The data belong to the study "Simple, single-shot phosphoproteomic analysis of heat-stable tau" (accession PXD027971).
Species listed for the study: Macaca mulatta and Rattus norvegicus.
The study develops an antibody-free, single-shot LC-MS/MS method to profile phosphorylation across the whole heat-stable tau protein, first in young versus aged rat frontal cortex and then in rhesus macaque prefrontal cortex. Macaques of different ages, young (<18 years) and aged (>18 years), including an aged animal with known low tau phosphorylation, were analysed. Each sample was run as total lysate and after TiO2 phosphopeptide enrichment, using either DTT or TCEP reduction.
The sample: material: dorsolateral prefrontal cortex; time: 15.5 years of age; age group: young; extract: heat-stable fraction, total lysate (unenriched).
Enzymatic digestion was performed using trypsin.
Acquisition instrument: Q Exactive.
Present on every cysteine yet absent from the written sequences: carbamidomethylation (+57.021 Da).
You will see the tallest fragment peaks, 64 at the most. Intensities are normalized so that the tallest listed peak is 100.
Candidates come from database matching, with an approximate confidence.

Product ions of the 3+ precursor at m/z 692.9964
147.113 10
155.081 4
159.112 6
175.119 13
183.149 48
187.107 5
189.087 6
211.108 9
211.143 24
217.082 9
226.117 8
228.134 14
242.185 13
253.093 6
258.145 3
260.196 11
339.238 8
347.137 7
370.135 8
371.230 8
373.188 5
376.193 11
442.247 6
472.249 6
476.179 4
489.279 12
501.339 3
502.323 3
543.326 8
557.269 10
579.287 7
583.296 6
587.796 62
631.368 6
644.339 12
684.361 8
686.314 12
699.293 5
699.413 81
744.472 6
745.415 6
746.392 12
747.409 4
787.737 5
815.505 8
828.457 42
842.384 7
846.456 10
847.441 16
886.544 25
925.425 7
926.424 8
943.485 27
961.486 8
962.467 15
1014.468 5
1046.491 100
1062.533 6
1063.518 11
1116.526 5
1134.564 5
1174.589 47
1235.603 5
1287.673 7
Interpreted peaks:
mz,ion
147.113,y1 +K
260.196,y2 +L
502.323,y4 +LQ[Deamidated]
631.368,y5 +E
746.392,y6 +D
847.441,y7 +T
962.467,y8 +D
1063.518,y9 +T
1134.564,y10 +A
1235.603,y11 +T
925.425,y16++
228.134,b2 +VQ
842.384,b7
1014.468,b9 +TA
242.185,y2-H2O
371.230,y3-H2O
1046.491,y9-NH3
211.108,b2-NH3
Sequences that fit:
#1 VQAQHDYTATDTDELQ[Deamidated]LK (prob. 0.95)
Modifications: deamidation on Q16; Elemental formula: C88H137N23O35; Monoisotopic mass: 2075.9647 Da; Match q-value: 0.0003; Neutral mass: 2075.967 Da; Order not shown by the fragments: V1-Q2, A3-Y7, L15-Q16